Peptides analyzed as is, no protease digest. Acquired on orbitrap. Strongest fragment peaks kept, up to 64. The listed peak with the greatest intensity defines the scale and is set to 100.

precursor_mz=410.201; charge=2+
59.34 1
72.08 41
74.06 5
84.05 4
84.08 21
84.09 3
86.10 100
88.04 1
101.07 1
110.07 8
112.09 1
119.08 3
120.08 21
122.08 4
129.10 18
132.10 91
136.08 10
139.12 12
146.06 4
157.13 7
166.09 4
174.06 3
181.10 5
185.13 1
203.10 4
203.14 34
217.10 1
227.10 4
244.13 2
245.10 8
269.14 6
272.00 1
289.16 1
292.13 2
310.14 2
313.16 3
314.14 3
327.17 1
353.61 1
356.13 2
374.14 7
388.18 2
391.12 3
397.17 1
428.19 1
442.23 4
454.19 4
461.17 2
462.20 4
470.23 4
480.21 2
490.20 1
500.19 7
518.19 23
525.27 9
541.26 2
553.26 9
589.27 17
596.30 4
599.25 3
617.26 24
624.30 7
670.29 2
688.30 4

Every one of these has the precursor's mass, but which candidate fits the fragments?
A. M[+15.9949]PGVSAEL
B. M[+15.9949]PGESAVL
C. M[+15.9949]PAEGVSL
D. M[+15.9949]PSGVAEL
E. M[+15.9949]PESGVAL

E, namely M[+15.9949]PESGVAL.

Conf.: 99%
Peak assignments: Imm-L/I 86.10 | y1 132.10 | Imm-V 72.08 | y2 203.14 | b6 617.26 | b5 518.19 | a6 589.27 | b6-CH4SO 553.26 | b2 245.10 | b3 374.14 | b5-H2O 500.19 | b7-CH4SO 624.30 | b2-CH4SO 181.10 | int PESGV 470.23 | Imm-E-H2O 84.05 | int PE 227.10 | b5-CH4SO 454.19 | b7 688.30 | int PES 314.14 | b6-H2O 599.25 | b3-CH4SO 310.14 | int PESGVA 541.26 | b4 461.17 | b7-H2O 670.29 | b3-H2O 356.13 | int SGV 244.13 | a5 490.20 | a2 217.10 | y2-H2O 185.13